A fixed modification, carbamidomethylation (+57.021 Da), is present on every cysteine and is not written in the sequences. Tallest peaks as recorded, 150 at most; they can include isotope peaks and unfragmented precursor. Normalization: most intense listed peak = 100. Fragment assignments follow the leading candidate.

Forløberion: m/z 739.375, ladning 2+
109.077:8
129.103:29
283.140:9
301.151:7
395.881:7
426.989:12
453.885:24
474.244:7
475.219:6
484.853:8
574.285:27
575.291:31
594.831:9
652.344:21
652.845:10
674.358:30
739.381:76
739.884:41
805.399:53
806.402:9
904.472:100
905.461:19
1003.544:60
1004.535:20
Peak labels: 301.151 -> internal N[+0.9840]GK; 474.244 -> y5; 475.219 -> b5; 574.285 -> b6; 575.291 -> y6; 594.831 -> y12^2; 652.344 -> y13^2; 652.845 -> y13^2 M+1; 674.358 -> y7; 739.381 -> precursor^2; 739.884 -> precursor^2 M+1; 805.399 -> y8; 806.402 -> y8 M+1; 904.472 -> y9; 1003.544 -> y10
Suggested sequence: SSN[+0.9840]GKVVMVTGGANR (firm)
Modifications: deamidation on N3
Chemical formula: C59H104N20O22S
Matched intensity: 78%
Measured neutral mass: 1476.735 Da

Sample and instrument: The study covers Leishmania tarentolae and Trypanosoma cruzi strain CL Brener. Digestion protease: trypsin. Mass spectrometer: Q Exactive.